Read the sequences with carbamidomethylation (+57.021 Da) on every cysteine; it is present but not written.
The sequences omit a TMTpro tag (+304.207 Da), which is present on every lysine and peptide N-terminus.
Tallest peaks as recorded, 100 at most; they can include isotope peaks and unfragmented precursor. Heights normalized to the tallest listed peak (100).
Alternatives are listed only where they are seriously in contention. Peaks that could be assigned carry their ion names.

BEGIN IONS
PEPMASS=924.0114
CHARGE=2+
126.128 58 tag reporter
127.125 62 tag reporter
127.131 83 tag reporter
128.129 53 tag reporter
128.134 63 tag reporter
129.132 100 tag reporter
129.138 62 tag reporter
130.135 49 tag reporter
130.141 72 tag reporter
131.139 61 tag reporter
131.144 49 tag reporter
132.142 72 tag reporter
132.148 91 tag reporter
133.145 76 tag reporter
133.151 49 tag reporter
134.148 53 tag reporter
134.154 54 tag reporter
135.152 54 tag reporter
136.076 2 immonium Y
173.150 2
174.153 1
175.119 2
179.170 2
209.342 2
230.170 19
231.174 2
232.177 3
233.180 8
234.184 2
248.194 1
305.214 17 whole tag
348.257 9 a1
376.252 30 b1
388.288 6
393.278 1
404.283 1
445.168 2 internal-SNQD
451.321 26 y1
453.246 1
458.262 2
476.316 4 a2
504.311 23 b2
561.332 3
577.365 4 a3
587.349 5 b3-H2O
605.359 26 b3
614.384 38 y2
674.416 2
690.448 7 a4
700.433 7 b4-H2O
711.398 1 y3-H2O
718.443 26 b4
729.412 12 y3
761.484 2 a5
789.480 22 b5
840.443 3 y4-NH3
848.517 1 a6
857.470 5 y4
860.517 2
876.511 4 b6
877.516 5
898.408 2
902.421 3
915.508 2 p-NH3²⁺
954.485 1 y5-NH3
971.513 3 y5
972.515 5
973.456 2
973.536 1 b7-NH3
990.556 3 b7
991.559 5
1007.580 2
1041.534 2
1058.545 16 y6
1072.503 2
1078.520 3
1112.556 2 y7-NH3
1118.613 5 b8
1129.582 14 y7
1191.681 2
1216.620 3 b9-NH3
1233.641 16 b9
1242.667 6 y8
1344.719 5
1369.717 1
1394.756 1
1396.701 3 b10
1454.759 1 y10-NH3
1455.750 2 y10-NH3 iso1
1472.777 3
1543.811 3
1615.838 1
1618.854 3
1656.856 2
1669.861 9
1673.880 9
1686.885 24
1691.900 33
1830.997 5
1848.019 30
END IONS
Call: AQTLASNQDYK
Posterior probability: 99%
Runners-up: n/a
Mods: only the fixed ones | Chemical formula: C68[13C]14H133N17[15N]4O26 | Monoisotopic mass: 1846.0082 Da | Intensity explained: 87% | Backbone bonds with an ion: 10 of 10 | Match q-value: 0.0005 | Neutral mass: 1846.008 Da | Order not shown by the fragments: none

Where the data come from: Source organism: Homo sapiens. The peptides come from proteins digested with trypsin. Instrument | Q Exactive HF-X. The peak lists were processed by MaxQuant, which moves fragments of known charge to their 1+ m/z.